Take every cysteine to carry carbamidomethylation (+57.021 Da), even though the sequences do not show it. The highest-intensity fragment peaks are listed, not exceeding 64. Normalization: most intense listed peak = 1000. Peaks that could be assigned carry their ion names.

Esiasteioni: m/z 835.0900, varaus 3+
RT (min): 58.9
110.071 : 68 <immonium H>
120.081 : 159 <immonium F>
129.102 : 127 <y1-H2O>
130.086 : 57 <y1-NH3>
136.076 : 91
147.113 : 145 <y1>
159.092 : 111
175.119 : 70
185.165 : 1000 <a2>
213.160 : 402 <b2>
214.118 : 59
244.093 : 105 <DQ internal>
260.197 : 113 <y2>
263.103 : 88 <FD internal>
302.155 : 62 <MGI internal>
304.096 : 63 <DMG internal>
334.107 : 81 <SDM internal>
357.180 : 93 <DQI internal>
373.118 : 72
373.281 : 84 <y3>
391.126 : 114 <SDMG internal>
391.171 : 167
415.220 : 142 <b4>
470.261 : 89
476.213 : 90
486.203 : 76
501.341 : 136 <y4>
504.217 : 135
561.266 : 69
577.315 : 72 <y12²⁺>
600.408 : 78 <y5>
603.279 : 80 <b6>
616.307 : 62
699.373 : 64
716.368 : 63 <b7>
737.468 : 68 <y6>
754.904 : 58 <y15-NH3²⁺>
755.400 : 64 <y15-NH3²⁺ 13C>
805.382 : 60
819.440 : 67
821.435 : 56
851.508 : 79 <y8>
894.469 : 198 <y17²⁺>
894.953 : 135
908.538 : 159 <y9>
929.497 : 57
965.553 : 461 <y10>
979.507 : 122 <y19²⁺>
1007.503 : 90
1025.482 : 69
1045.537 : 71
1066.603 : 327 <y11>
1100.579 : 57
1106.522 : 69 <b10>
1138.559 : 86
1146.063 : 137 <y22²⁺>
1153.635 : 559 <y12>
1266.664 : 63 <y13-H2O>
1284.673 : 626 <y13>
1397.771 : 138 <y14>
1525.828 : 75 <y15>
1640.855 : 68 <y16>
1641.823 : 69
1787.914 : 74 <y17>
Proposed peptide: LVSDMGIFDQIMSTGGGGHVQLLK (90%)
Formula: C109H179N29O34S2
Calculated monoisotopic mass: 2502.2611 Da
Error: -5.1 ppm
Cleavages seen: 20 of 23
Residues the ladder does not order: L1-V2, S3-D4

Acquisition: Sample source (organism): Homo sapiens. The experiment used HCD for fragmentation.